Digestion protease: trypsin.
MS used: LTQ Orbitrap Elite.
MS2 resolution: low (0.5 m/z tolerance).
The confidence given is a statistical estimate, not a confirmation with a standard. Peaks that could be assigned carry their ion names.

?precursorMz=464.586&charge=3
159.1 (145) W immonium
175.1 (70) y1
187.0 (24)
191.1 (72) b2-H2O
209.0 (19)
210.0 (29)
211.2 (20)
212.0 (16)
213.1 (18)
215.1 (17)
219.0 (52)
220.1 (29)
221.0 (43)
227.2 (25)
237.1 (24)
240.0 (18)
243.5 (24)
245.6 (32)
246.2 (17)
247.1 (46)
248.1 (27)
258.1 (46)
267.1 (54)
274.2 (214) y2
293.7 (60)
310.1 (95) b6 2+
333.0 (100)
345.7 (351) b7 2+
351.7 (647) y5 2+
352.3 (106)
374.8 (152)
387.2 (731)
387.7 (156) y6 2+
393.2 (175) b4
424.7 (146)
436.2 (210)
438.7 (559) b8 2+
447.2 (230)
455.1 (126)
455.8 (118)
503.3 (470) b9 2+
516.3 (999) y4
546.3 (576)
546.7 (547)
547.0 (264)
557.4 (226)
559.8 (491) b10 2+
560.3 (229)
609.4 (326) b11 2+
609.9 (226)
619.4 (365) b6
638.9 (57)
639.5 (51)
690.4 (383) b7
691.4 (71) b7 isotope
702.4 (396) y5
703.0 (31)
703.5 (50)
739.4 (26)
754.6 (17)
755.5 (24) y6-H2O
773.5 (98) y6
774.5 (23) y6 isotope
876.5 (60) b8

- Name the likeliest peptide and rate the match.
  * HALAPEAWELVR - 0.99